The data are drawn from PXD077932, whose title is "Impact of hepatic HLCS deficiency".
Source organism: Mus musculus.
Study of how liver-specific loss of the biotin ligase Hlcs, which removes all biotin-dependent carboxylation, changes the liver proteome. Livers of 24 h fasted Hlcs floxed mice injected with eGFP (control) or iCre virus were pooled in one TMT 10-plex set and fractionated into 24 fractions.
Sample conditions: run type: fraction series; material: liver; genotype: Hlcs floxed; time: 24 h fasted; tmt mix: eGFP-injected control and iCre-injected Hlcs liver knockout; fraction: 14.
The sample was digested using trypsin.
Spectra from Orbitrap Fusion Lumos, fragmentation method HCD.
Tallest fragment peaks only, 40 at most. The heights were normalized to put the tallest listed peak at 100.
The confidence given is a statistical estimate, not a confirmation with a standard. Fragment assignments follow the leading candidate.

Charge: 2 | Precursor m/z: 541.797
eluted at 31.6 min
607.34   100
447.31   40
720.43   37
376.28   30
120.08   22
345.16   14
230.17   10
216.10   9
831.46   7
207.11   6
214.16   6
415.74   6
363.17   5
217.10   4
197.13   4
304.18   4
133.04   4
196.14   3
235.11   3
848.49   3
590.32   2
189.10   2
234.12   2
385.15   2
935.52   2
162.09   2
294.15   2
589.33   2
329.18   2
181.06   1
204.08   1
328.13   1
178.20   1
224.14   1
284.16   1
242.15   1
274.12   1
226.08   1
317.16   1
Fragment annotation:
immonium F: 120.08
immonium C(cam): 133.04
a2: 207.11
internal QI-CO: 214.16
internal SQ: 216.10
b2-H2O: 217.10
whole tag: 230.17
b2: 235.11
internal QI: 242.15
internal IC[Carbamidomethyl]: 274.12
internal SQI: 329.18
b3-H2O: 345.16
b3: 363.17
y1: 376.28
y2: 447.31
y3-H2O: 589.33
y3-NH3: 590.32
y3: 607.34
y4: 720.43
y5-NH3: 831.46
y5: 848.49
y6: 935.52
Proposed peptides:
- FSQIC[Carbamidomethyl]AK[TMT6plex]	99%
PTMs: carbamidomethylation on C5 and a TMT 6/10/11-plex tag on K7
Matched intensity: 89%
Backbone bonds with an ion: 6 of 6
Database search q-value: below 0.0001
Source protein: ATP synthase F(1) complex subunit epsilon, mitochondrial (Atp5f1e, P56382)
Organism: Mus musculus
Precursor neutral mass: 1081.579 Da